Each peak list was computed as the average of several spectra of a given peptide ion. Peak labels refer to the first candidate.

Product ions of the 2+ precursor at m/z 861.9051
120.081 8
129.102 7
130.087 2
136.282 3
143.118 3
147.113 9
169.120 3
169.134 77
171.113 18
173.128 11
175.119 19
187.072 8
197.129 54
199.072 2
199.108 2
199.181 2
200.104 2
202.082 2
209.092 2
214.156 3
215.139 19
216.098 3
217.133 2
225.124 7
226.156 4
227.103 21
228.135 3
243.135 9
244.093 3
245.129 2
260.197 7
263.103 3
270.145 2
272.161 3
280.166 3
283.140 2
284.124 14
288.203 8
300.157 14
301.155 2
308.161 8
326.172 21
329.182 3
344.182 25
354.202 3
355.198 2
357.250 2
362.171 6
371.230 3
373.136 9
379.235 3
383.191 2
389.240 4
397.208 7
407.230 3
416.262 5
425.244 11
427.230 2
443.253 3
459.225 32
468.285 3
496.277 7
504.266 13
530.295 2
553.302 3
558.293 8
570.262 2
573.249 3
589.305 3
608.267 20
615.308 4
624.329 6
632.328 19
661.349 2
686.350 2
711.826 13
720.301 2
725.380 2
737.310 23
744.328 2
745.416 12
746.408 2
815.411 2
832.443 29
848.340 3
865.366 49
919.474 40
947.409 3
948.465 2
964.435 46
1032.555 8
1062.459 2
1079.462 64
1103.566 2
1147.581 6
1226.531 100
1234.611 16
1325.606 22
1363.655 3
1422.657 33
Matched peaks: 147.113 -> y1 +K, 260.197 -> y2 +I, 389.240 -> y3 +E, 504.266 -> y4 +D, 632.328 -> y5 +Q, 745.416 -> y6 +I, 832.443 -> y7 +S, 919.474 -> y8 +S, 1032.555 -> y9 +L, 1147.581 -> y10 +D, 1234.611 -> y11 +S, 1363.655 -> y12 +E, 129.102 -> y1-H2O, 130.087 -> y1-NH3, 371.230 -> y3-H2O, 615.308 -> y5-NH3, 815.411 -> y7-NH3, 245.129 -> a3, 746.408 -> y6 iso1
Interpretation: GTNSESDLSSIQDEIK
Estimated confidence: near certain, 99%
PTMs: none; Chemical formula: C69H115N19O32; Source protein: Flagellin (fliC, P04949); Position in protein: 102-117; Order taken from the database: G1-S4

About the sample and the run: The sample is from Escherichia coli. Spectra were acquired by HCD fragmentation.